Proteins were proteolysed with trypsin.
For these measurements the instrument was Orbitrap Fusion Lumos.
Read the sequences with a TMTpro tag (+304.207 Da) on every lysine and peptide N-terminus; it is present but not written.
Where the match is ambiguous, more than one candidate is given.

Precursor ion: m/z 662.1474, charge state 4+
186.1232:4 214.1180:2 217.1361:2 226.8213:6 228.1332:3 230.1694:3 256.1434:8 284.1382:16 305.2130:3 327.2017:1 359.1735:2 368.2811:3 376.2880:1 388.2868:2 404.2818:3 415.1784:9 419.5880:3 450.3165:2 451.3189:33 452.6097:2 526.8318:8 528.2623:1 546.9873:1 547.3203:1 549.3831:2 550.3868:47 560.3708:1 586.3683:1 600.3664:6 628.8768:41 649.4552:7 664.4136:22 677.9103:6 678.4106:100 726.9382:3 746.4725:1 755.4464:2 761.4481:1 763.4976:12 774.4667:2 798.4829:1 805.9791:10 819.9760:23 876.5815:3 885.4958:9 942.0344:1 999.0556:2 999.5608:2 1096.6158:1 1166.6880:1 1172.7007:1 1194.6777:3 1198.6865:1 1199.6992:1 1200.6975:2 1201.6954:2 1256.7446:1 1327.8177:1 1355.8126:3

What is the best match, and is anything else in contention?
VTDKFGVPWMINVVK (prob. 99%)

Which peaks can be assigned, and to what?
b7^2 (678.4106); y2 (550.3868); b6^2 (628.8768); y1 (451.3189); b9^2 (819.9760); PW internal (284.1382); y4 (763.4976); b10^2 (885.4958); PWM internal (415.1784); PW-CO internal (256.1434); b4^2 (526.8318); y3 (649.4552); b5^2 (600.3664); NV-CO internal (186.1232); b1 (404.2818); b7 (1355.8126); b8^2 (726.9382); IN internal (228.1332); cleaved tag (305.2130); y5 (876.5815); b12^2 iso1 (999.5608); NV internal (214.1180); MIN internal (359.1735); b12^2 (999.0556); b11^2 (942.0344); y4-NH3 (746.4725); PWMI internal (528.2623); b6 (1256.7446); INV internal (327.2017); a1 (376.2880); a7 (1327.8177)

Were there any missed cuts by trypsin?
No cut occurred after K4, so the count is 1.

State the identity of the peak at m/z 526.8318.
The peak at m/z 526.8318 is assigned to b4^2, which represents the first 4 residues (VTDK), charge 2+.

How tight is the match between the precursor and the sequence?
Error in ppm: +0.3 (calculated m/z 662.1472).

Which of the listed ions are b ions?
b1, b4, b5, b6, b7, b8, b9, b10, b11 and b12.